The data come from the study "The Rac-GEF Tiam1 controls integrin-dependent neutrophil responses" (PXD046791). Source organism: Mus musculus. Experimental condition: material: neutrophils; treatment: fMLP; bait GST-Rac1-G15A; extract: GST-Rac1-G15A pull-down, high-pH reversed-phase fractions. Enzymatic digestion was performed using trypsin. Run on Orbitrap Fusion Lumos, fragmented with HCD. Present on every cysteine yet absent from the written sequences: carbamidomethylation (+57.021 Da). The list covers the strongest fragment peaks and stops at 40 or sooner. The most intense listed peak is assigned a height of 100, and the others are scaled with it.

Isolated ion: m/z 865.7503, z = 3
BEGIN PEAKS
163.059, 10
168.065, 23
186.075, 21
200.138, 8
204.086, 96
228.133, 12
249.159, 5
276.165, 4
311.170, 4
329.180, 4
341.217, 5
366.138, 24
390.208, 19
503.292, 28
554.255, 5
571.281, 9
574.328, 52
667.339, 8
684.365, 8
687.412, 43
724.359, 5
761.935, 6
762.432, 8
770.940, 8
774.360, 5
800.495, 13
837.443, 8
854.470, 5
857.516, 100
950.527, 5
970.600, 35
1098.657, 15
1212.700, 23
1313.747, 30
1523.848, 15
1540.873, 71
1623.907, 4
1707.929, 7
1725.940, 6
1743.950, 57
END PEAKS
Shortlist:
1. N[+1054.3700]LTNQLGLLAINTR 90%
Modifications: an N-glycan of composition HexNAc2Hex4 on N1; Chemical formula: C106H183N23O51; Calculated monoisotopic mass: 2594.2433 Da; Error: -5.5 ppm; Bonds covered: 11 of 13; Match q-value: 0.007
Peaks accounted for: 276.165 y2 +TR, 390.208 y3 +N, 503.292 y4 +I, 574.328 y5 +A, 687.412 y6 +L, 800.495 y7 +L, 857.516 y8 +G, 970.600 y9 +L, 1098.657 y10 +Q, 1212.700 y11 +N, 1313.747 y12 +T, 228.133 b2 +NL, 329.180 b3 +T, 571.281 b5 +NQ, 684.365 b6 +L, 854.470 b8 +GL, 311.170 b3-H2O, 554.255 b5-NH3, 667.339 b6-NH3, 724.359 b7-NH3, 837.443 b8-NH3, 950.527 b9-NH3, 200.138 a2, 168.065 oxonium HexNAc-2H2O, 186.075 oxonium HexNAc-H2O, 204.086 oxonium HexNAc, 366.138 oxonium HexHexNAc, 770.940 Y0²⁺, 1540.873 Y0, 1743.950 Y1